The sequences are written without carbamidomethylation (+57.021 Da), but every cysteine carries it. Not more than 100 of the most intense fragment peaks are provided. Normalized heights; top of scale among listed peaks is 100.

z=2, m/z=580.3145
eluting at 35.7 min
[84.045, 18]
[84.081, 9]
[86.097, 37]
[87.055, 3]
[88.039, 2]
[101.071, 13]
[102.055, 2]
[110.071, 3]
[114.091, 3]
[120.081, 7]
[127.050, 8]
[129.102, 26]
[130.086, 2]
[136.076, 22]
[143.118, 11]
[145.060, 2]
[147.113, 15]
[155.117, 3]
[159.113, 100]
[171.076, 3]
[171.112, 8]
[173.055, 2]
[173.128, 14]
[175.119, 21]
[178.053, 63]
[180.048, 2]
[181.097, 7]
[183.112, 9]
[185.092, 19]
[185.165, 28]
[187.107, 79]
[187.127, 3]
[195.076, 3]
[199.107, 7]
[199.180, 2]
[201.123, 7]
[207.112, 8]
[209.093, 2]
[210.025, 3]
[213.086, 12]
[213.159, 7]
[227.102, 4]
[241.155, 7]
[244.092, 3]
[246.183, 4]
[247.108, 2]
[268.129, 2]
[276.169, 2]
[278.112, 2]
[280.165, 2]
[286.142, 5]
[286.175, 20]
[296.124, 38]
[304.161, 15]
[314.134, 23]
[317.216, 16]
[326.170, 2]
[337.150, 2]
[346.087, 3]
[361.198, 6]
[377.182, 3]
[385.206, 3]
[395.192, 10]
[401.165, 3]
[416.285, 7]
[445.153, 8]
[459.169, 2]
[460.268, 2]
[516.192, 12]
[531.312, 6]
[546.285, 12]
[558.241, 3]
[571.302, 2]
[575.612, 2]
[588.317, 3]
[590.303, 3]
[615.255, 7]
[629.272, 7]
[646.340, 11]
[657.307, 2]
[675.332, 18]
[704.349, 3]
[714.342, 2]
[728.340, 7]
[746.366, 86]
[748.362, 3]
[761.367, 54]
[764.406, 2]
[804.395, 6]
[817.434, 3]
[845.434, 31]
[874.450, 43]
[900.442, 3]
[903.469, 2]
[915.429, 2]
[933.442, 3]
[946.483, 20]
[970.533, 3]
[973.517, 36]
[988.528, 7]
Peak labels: 159.113 a2, 187.107 b2, 761.367 y7, 874.450 y8, 86.097 imm. L/I, 973.517 y9, 129.102 y1-H2O, 286.175 b3, 317.216 y3, 147.113 y1, 646.340 y6, 84.081 imm. K-NH3, 445.153 int DDDV, 416.285 y4, 531.312 y5, 286.142 int DVA, 246.183 y2, 346.087 int DDD, 385.206 int DVAV, 401.165 int DDVA, 130.086 y1-NH3, 88.039 imm. D, 571.302 precursor-H2O²⁺, 459.169 int IDDD
Ranking:
1) SVVIDDDVAVK, confident, 99%
PTMs: none | Molecular formula: C50H86N12O19 | Mass error: +1.1 ppm | Explained intensity: 41% | Bond coverage: 9 of 10 | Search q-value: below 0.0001 | Residues whose order the peaks leave open: S1-V2
Probable co-eluting peptide: DPTVAELEER, 2+, precursor 579.79. Ions: 175.119 y1, 213.086 b2, 304.161 y2, 314.134 b3, 546.285 y4, 675.332 y5, 746.366 y6, 845.434 y7, 946.483 y8

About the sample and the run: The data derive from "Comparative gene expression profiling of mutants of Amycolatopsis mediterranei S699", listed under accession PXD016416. Biological source: Amycolatopsis mediterranei S699. Experimental condition: material: cells. Proteolysis: trypsin. The mass spectrometer was Q Exactive.